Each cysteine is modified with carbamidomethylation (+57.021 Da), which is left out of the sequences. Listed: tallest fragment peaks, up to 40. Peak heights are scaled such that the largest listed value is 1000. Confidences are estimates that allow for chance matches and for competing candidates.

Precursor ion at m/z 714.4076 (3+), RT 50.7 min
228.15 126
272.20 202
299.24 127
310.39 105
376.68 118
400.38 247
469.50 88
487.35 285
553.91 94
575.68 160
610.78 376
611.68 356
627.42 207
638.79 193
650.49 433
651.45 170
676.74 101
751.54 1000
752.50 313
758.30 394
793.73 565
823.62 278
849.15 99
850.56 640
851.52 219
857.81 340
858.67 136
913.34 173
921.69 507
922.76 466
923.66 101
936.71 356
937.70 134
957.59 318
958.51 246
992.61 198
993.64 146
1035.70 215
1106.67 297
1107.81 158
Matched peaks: y2 +PR (272.20) | y3 +K (400.38) | y4 +S (487.35) | y5 +Y (650.49) | y6 +T (751.54) | y7 +V (850.56) | y8 +A (921.69) | y9 +A (992.61) | y10 +N (1106.67) | y10++ (553.91) | y14++ (758.30) | y15++ +A (793.73) | y16++ +K (857.81) | y18++ +AE (957.59) | y18+++ (638.79) | y19+++ +L (676.74) | b2 +NL (228.15) | b3 +A (299.24) | b6 +EKA (627.42) | b8 +PV (823.62) | b9 +L (936.71) | b10 +V (1035.70) | b11++ +N (575.68) | b12++ +A (610.78) | y17-H2O++ (913.34) | y5 isotope (651.45) | y6 isotope (752.50) | y7 isotope (851.52) | b9 isotope (937.70) | y9 isotope (993.64) | y10 isotope (1107.81)
Matches: {"NLAEKAPVLVNAAVTYSKPR": "very high, 99%"}
Monoisotopic mass: 2140.2004 Da
Precursor error: +0.2 ppm
Matched intensity: 84%
Backbone bonds with an ion: 17 of 19
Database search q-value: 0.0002
Source protein: ATP synthase F(0) complex subunit g, mitochondrial (ATP5MG, A0A287A725)
Protein positions: 7-26
Species: Sus scrofa
Precursor neutral mass: 2140.201 Da

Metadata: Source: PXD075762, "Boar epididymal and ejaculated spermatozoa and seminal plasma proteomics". The sample was taken from Sus scrofa domesticus. Sample details: strain: Pietrain; material: epididymal spermatozoa; health: mature fertile; fraction: gel band 19; extract: SDS extraction, SDS-PAGE in-gel tryptic digest. Protease for the digest: trypsin. Fragmentation: CID; instrument: LTQ Orbitrap Velos. Low-resolution MS/MS; allow 0.5 m/z on fragment masses.